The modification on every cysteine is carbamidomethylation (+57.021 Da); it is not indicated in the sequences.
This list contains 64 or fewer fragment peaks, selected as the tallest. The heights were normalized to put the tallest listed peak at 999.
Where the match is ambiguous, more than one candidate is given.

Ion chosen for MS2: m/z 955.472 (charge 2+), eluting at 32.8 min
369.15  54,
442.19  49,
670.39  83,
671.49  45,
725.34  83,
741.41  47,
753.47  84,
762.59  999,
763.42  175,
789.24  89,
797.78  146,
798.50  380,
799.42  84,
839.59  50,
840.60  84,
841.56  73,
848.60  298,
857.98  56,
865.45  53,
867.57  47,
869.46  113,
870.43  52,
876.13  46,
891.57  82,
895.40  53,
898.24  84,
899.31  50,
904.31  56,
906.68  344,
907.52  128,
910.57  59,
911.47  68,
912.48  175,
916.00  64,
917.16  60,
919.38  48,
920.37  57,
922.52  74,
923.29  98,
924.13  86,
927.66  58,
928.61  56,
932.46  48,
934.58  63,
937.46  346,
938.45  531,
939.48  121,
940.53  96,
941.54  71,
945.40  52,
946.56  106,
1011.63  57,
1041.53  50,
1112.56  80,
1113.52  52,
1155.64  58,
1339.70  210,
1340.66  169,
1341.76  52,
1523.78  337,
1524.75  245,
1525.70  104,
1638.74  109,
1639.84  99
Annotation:
369.15	b4-H2O
670.39	y17++
741.41	y9
753.47	y19-H2O++
762.59	y19++
798.50	y10
799.42	y10 13C
839.59	y21-H2O++
848.60	y21++
869.46	y11
870.43	y11 13C
898.24	y22++
922.52	y12-H2O
940.53	y12
941.54	y12 13C
946.56	precursor-H2O++
1011.63	y13
1041.53	b12
1112.56	b13
1113.52	b13 13C
1155.64	y15
1339.70	y17
1340.66	b17
1341.76	b17 13C
1523.78	y19
1524.75	y19 13C
1638.74	b21
1639.84	b21 13C
ID: DVTAPSPSGSAAAGGGGGGALPR
ID confidence: very high, 99%
Formula: C78H128N26O30
Protein match: Uncharacterized protein (CHLRE_16g680150v5, A0A2K3CV55)
Species: Chlamydomonas reinhardtii
Neutral mass: 1908.929 Da

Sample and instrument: Sample from Chlamydomonas reinhardtii. Sample conditions: run type: fraction series; material: whole cells; fraction: 50. The protease here was trypsin. Fragment ions were generated by CID. Low-resolution MS/MS; allow 0.5 m/z on fragment masses.